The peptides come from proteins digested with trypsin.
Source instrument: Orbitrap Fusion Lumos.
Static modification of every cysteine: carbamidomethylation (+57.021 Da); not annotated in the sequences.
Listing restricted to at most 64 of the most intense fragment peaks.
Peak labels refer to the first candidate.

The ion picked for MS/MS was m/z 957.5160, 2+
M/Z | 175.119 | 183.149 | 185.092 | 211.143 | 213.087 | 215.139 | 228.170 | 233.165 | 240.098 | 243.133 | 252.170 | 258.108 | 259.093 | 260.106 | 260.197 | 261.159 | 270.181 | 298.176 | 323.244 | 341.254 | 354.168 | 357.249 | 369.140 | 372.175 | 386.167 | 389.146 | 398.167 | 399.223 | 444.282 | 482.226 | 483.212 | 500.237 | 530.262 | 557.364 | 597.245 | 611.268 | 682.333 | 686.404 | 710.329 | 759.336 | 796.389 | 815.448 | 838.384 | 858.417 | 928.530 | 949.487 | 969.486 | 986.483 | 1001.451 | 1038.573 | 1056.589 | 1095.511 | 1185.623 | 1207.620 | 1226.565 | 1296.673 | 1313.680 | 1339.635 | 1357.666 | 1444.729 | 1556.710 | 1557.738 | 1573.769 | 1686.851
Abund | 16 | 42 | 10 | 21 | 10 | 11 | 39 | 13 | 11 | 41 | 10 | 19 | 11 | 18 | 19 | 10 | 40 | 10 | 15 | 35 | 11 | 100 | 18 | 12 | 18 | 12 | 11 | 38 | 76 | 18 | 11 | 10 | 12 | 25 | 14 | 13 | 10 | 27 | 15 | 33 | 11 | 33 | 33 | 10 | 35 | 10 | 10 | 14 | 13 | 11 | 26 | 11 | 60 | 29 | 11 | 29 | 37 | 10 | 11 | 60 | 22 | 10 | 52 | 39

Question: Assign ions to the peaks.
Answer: y_2+ +IK (260.197), y_3+ +P (357.249), y_4+ +S (444.282), y_5+ +L (557.364), y_6+ +E (686.404), y_7+ +E (815.448), y_8+ +L (928.530), y_9+ +Q (1056.589), y_10+ +E (1185.623), y_11+ +Q (1313.680), y_12+ +M (1444.729), y_13+ +E (1573.769), y_14+ +L (1686.851), b_2+ +VK (228.170), b_3+ +L (341.254), b_8+ (986.483), b_11+ +LEE (1357.666), y_9-H2O+ (1038.573), y_11-NH3+ (1296.673), b_2-NH3+ (211.143), b_3-H2O+ (323.244), b_11-H2O+ (1339.635), internal-SP (185.092), internal-LE-CO (215.139), internal-QE-H2O (240.098), internal-LE (243.133), internal-QE (258.108), internal-EE (259.093), internal-MQ (260.106), internal-LSP (298.176), internal-LEE-H2O (354.168), internal-LEE (372.175), internal-QEQ (386.167), internal-EMQ (389.146), internal-EQLE (500.237)

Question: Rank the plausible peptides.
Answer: VKLEMQEQLEELSPIK
Confidence in the match: 99%
Also possible: -

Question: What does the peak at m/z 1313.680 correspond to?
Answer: m/z 1313.680 is labelled y_11+, which refers to the last 11 residues (QEQLEELSPIK), charge 1+.

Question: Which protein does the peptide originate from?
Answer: Uncharacterized protein (g.25278, A0A1B6GQI8, Cuerna arida), residues 530 to 545; number of other genes with the same peptide: 2.

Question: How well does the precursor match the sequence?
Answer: Theory gives m/z 957.5163; the error is then -0.3 ppm.